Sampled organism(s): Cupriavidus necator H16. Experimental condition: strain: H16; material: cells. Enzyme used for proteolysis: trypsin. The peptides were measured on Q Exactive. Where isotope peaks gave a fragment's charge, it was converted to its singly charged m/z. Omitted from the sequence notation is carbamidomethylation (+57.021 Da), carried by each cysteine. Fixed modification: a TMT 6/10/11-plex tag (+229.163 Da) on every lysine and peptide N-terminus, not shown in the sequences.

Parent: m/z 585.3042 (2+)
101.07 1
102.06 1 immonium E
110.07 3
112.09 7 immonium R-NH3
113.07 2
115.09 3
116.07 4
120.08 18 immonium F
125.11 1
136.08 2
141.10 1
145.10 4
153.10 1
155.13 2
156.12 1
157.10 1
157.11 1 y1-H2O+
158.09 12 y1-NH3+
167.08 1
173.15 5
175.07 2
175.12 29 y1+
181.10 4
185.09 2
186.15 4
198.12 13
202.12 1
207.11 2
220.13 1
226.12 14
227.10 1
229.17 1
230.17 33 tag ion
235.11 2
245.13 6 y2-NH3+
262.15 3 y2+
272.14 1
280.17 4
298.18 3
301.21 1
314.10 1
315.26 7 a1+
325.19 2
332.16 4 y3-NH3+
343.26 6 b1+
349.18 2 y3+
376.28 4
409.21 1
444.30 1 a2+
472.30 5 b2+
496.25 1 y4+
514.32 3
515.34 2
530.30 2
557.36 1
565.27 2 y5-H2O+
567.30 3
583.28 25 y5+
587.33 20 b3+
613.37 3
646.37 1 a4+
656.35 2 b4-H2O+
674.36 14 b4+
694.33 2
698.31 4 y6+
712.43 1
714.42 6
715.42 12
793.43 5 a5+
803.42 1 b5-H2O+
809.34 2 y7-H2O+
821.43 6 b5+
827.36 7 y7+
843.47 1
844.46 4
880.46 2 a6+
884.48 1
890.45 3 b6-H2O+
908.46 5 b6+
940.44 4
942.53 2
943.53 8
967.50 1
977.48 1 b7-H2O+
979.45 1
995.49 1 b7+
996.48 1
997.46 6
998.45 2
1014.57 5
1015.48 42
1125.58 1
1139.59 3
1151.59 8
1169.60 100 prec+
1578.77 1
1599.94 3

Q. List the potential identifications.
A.
#1 IEDSFSSR [firm, 99%]

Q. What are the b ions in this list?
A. b1, b2, b3, b4, b5, b6 and b7.

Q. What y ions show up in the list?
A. y1, y2, y3, y4, y5, y6 and y7.

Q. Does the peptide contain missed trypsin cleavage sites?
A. It has none.

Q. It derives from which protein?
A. Sulfur oxidation c-type cytochrome SoxX (soxX, Q0K5U8), residues 48 to 55.